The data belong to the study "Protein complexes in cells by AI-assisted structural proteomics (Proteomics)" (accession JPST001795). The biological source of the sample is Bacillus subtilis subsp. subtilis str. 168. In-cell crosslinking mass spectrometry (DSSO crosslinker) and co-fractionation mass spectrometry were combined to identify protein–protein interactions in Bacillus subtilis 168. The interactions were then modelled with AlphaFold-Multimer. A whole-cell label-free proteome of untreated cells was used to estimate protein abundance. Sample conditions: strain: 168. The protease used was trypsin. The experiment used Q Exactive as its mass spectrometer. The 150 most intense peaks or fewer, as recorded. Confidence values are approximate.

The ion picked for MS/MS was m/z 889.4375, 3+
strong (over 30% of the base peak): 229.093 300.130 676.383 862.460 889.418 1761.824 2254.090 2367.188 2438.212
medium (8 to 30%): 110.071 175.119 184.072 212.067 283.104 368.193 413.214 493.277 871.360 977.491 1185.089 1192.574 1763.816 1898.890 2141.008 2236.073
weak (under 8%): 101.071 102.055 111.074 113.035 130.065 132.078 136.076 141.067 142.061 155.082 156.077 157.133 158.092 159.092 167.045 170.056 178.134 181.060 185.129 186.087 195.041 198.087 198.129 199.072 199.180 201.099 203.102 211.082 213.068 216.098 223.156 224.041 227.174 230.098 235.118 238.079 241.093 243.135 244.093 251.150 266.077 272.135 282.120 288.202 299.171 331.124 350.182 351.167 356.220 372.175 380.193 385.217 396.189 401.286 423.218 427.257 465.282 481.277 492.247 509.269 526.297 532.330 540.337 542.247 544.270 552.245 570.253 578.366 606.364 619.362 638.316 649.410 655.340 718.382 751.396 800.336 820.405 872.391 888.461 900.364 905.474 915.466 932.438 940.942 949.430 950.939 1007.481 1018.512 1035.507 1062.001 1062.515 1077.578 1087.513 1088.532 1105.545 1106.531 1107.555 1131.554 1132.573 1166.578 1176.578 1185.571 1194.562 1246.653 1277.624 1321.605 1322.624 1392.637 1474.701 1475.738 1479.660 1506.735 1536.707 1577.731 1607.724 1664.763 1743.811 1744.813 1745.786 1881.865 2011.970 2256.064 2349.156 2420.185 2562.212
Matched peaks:
175.119 → y1 +R
288.202 → y2 +L
401.286 → y3 +L
532.330 → y4 +M
619.362 → y5 +S
676.383 → y6 +G
862.460 → y7 +W
977.491 → y8 +D
1105.545 → y9 +Q
1192.574 → y10 +S
1321.605 → y11 +E
1536.707 → y14 +GGT
1664.763 → y16 +GA
1761.824 → y17 +P
1898.890 → y18 +H
2011.970 → y19 +L
2141.008 → y20 +E
2254.090 → y21 +L
2367.188 → y22 +I
2438.212 → y23 +A
229.093 → b2 +NN
300.130 → b3 +A
413.214 → b4 +I
526.297 → b5 +L
655.340 → b6 +E
905.474 → b8 +LH
158.092 → y1-NH3
423.218 → y7-NH3++
1088.532 → y9-NH3
544.270 → y9-H2O++
1743.811 → y17-H2O
1744.813 → y17-NH3
1881.865 → y18-NH3
940.942 → y18-H2O++
1062.001 → y20-H2O++
2236.073 → y21-H2O
2349.156 → y22-H2O
2420.185 → y23-H2O
211.082 → b2-H2O
212.067 → b2-NH3
282.120 → b3-H2O
283.104 → b3-NH3
396.189 → b4-NH3
509.269 → b5-NH3
638.316 → b6-NH3
751.396 → b7-NH3
201.099 → a2
272.135 → a3
385.217 → a4
155.082 → internal PG
157.133 → internal AI-CO
185.129 → internal AI
186.087 → internal NA
198.087 → internal SQ-H2O
199.180 → internal IL-CO
216.098 → internal SQ
223.156 → internal LH-CO
227.174 → internal IL
235.118 → internal HP
243.135 → internal LE
244.093 → internal QD
251.150 → internal LH
299.171 → internal NAI
331.124 → internal SQD
356.220 → internal ILE
380.193 → internal ELH
427.257 → internal AILE
493.277 → internal LELH
101.071 → imm Q
102.055 → imm E
110.071 → imm H
159.092 → imm W
111.074 → imm H isotope
213.068 → b2-NH3 isotope
230.098 → b2 isotope
Best match: NNAILELHPGAGGTESQDWGSMLLR, 99%
Chemical formula: C114H180N34O38S | Precursor error: -0.4 ppm | Intensity explained: 75% | Cleavages seen: 20 of 24 | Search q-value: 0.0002 | Protein's organism: Bacillus subtilis | Precursor neutral mass: 2665.291 Da